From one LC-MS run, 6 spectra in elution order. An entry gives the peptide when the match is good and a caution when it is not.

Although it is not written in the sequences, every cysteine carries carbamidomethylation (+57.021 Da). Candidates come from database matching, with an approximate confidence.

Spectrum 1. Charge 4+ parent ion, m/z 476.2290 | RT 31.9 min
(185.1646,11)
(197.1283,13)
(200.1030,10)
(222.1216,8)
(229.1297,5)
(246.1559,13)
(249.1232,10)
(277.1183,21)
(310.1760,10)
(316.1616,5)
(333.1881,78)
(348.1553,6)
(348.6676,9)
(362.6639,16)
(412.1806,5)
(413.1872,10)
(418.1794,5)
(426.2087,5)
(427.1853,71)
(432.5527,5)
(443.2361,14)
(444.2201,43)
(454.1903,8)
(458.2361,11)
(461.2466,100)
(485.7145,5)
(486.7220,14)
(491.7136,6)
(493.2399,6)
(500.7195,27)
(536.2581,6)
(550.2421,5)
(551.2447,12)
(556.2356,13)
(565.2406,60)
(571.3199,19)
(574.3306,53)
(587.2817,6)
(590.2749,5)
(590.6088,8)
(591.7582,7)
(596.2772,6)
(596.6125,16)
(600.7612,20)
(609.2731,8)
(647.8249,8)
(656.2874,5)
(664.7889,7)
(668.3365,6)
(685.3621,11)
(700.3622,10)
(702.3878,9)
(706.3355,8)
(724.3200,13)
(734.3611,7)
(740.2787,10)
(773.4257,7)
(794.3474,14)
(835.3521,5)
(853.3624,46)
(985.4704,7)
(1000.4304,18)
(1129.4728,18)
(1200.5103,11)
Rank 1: IVRSDEEFEAQIQSAR + an aluminium ion in place of three protons (+23.958 Da) (site open) - 90%
Ions assigned: 185.1646: a2 | 200.1030: internal-AQ | 222.1216: y4-H2O(2+) | 229.1297: y2-NH3 | 246.1559: y2 | 249.1232: internal-EF-CO | 277.1183: internal-EF | 316.1616: y3-NH3 | 333.1881: y3 | 348.1553: internal-FEA | 362.6639: b6(2+) | 418.1794: b7-H2O(2+) | 427.1853: b7(2+) | 443.2361: y4-H2O | 444.2201: y4-NH3 | 458.2361: internal-VRSD | 461.2466: y4 | 491.7136: b8-H2O(2+) | 500.7195: b8(2+) | 556.2356: b9-H2O(2+) | 565.2406: b9(2+) | 571.3199: b5 | 574.3306: y5 | 591.7582: b10-H2O(2+) | 600.7612: b10(2+) | 664.7889: b11(2+) | 685.3621: y6-NH3 | 702.3878: y6 | 724.3200: b6 | 773.4257: y7 | 835.3521: b7-H2O | 853.3624: b7 | 1000.4304: b8 | 1129.4728: b9 | 1200.5103: b10

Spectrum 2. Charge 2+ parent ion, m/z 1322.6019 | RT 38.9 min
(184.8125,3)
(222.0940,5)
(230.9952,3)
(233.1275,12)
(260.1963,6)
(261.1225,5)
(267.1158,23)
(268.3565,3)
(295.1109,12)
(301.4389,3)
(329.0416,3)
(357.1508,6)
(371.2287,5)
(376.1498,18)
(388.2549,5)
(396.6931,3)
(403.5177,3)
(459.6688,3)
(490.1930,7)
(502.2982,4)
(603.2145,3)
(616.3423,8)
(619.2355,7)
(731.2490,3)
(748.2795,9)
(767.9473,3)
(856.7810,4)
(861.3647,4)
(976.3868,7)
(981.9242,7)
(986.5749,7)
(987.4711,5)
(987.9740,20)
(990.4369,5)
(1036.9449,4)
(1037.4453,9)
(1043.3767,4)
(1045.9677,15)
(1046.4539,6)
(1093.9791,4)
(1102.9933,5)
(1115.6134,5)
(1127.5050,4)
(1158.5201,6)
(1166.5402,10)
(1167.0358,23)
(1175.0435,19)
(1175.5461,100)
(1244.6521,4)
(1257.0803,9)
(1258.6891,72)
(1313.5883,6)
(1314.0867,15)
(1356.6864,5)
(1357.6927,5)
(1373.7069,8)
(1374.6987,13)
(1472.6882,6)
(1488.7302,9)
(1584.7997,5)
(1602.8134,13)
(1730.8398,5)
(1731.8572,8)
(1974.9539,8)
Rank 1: MYPYDNEELDEEERTLNNQIK with an M+1 precursor - 95%
Ions assigned: 260.1963: y2 | 267.1158: a2 | 295.1109: b2 | 357.1508: internal-NNQ | 371.2287: y3-NH3 | 376.1498: internal-PYD | 388.2549: y3 | 490.1930: internal-PYDN | 502.2982: y4 | 616.3423: y5 | 619.2355: internal-PYDNE | 748.2795: internal-PYDNEE | 986.5749: y8 | 987.4711: y16(2+) | 987.9740: y16(2+)+i | 1115.6134: y9 | 1166.5402: y19-NH3(2+) | 1167.0358: y19-NH3(2+)+i | 1175.0435: y19(2+) | 1175.5461: y19(2+)+i | 1244.6521: y10 | 1313.5883: parent-NH3(2+) | 1314.0867: parent-NH3(2+)+i | 1356.6864: y11-NH3 | 1357.6927: y11-NH3+i | 1373.7069: y11 | 1374.6987: y11+i | 1488.7302: y12 | 1584.7997: y13-NH3 | 1730.8398: y14 | 1731.8572: y14+i

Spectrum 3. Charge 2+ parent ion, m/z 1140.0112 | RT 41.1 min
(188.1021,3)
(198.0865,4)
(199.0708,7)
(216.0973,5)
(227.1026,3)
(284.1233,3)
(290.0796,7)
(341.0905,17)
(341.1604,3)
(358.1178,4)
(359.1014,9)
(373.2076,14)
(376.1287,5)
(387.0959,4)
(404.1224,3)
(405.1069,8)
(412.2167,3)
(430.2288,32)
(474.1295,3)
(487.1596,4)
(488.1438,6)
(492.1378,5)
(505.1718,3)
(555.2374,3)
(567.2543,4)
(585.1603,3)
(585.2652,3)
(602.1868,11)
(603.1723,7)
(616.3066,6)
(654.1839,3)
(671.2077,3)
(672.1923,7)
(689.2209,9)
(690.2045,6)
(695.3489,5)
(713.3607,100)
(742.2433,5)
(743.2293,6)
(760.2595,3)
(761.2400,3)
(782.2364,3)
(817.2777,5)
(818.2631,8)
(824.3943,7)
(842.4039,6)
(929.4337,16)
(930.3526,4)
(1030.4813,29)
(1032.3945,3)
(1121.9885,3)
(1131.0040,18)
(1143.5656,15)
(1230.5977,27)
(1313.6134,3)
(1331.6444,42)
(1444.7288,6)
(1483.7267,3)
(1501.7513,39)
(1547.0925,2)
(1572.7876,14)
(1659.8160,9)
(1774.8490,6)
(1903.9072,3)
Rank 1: QSCEN(deam)SAGLTSLTSEPWGPEK - 99%
Ions assigned: 188.1021: a2 | 198.0865: b2-H2O | 199.0708: b2-NH3 | 216.0973: b2 | 227.1026: internal-EP | 284.1233: internal-GPE | 290.0796: internal-CE | 341.1604: internal-PWG | 358.1178: b3-H2O | 359.1014: b3-NH3 | 373.2076: y3 | 376.1287: b3 | 387.0959: internal-CEN(deam)-H2O | 405.1069: internal-CEN(deam) | 412.2167: y4-H2O | 430.2288: y4 | 487.1596: b4-H2O | 488.1438: b4-NH3 | 492.1378: internal-SCEN(deam) | 505.1718: b4 | 567.2543: internal-PWGPE | 602.1868: b5-H2O | 603.1723: b5-NH3 | 616.3066: y5 | 689.2209: b6-H2O | 690.2045: b6-NH3 | 695.3489: y6-H2O | 713.3607: y6 | 760.2595: b7-H2O | 761.2400: b7-NH3 | 817.2777: b8-H2O | 818.2631: b8-NH3 | 824.3943: y7-H2O | 842.4039: y7 | 929.4337: y8 | 930.3526: b9-H2O | 1030.4813: y9 | 1032.3945: b10-NH3 | 1131.0040: parent-H2O(2+) | 1143.5656: y10 | 1230.5977: y11 | 1331.6444: y12 | 1444.7288: y13 | 1483.7267: y14-H2O | 1501.7513: y14 | 1572.7876: y15 | 1659.8160: y16 | 1774.8490: y17

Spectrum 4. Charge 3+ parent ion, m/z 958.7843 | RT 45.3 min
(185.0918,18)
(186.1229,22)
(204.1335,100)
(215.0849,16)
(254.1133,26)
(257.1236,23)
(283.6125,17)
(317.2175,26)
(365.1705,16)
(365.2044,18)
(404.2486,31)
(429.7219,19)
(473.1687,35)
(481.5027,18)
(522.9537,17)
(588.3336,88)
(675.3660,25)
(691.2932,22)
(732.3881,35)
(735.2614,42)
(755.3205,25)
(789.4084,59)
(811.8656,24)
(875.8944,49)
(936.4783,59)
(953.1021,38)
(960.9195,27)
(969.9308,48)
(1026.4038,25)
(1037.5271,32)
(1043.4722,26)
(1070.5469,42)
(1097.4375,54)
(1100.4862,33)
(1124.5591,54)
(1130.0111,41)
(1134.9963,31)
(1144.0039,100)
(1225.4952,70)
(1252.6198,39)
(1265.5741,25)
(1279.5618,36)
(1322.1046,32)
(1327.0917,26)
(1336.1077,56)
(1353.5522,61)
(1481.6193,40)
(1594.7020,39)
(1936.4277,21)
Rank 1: M(ox)LD(-h2o)DFDRYAQQQLQSTFGGSPSSLGK - 40%; or M(ox)LDD(-h2o)FDRYAQQQLQSTFGGSPSSLGK - 40%; or M(ox)LDDFD(-h2o)RYAQQQLQSTFGGSPSSLGK - 5%
Positional isomers that this scan does not fully resolve.
Ions assigned (first sequence): 185.0918: internal-SP | 186.1229: y2-H2O | 204.1335: y2 | 257.1236: internal-QQ | 317.2175: y3 | 404.2486: y4 | 473.1687: b4 | 588.3336: y6 | 675.3660: y7 | 691.2932: b11(2+) | 732.3881: y8 | 735.2614: b6 | 755.3205: b12(2+) | 789.4084: y9 | 811.8656: b13(2+) | 875.8944: b14(2+) | 936.4783: y10 | 953.1021: parent-NH3(3+) | 960.9195: b16-H2O(2+) | 969.9308: b16(2+) | 1037.5271: y11 | 1043.4722: b17(2+) | 1070.5469: y20(2+) | 1100.4862: b19(2+) | 1124.5591: y12 | 1134.9963: b20-H2O(2+) | 1144.0039: b20(2+) | 1252.6198: y13 | 1279.5618: b23(2+) | 1327.0917: b24-H2O(2+) | 1336.1077: b24(2+)

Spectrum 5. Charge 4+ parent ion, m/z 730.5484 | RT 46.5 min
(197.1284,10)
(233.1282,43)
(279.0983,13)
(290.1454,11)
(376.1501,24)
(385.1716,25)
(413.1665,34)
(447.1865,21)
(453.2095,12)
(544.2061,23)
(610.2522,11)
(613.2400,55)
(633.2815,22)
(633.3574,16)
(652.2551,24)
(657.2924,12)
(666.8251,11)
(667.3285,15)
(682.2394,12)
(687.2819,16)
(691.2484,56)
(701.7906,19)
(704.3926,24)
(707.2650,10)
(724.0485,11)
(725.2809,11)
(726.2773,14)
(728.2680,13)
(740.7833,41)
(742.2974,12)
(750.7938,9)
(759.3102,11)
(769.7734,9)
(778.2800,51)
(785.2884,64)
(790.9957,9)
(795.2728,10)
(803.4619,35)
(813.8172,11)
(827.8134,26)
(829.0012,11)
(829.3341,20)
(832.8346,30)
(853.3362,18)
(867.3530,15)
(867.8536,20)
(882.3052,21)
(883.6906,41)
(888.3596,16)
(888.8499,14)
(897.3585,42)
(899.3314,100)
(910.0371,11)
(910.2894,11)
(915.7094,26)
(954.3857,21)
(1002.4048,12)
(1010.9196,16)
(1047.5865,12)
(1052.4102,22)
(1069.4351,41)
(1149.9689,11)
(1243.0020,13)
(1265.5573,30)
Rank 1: SSPYDAYDQVEFDVPVGINGDCYDR plus a calcium ion in place of two protons (+37.947 Da), site not determined - 90%
Ions assigned: 290.1454: y2 | 376.1501: internal-PYD | 447.1865: internal-PYDA | 453.2095: y3 | 610.2522: internal-PYDAY | 613.2400: y4 | 633.2815: y11(2+) | 725.2809: internal-PYDAYD | 728.2680: y5 | 750.7938: y13-NH3(2+) | 759.3102: y13(2+) | 785.2884: y6 | 832.8346: y14(2+) | 882.3052: y7-NH3 | 888.3596: y15-H2O(2+) | 888.8499: y15-NH3(2+) | 897.3585: y15(2+) | 1002.4048: y17-NH3(2+) | 1010.9196: y17(2+) | 1052.4102: y9-NH3 | 1069.4351: y9 | 1149.9689: y19(2+) | 1243.0020: y21(2+) | 1265.5573: y11

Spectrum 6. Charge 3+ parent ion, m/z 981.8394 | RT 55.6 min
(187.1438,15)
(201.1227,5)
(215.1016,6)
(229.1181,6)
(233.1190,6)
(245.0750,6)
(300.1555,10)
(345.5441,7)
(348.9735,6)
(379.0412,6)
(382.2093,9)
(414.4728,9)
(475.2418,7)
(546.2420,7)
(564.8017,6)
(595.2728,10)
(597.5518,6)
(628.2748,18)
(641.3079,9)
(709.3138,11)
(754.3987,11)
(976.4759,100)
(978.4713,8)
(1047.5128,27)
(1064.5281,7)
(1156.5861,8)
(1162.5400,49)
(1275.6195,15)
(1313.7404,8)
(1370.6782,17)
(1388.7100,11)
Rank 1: TIDESLLNNGVVDIALIDAPGLNMDTTK with an M+1 precursor - 90%
Ions assigned: 187.1438: a2 | 201.1227: internal-SL | 215.1016: internal-VD | 229.1181: internal-ID | 245.0750: internal-DE | 300.1555: internal-DIA | 382.2093: internal-PGLN | 546.2420: b5 | 595.2728: y5 | 628.2748: internal-PGLNMD | 641.3079: b6-H2O | 709.3138: y6 | 754.3987: b7-H2O | 976.4759: y9 | 1047.5128: y10 | 1156.5861: b11 | 1162.5400: y11 | 1275.6195: y12 | 1370.6782: b13 | 1388.7100: y13

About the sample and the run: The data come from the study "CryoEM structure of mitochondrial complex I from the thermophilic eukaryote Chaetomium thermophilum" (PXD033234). Material from Thermochaetoides thermophila was analysed. Mitochondrial complex I was purified from the thermophilic fungus Chaetomium thermophilum for a cryo-EM structure study. A single proteomic run checks the protein composition of the purified complex. Conditions of this sample: material: purified mitochondrial complex I. Digestion enzyme: trypsin. Setup: Orbitrap Fusion Lumos, HCD.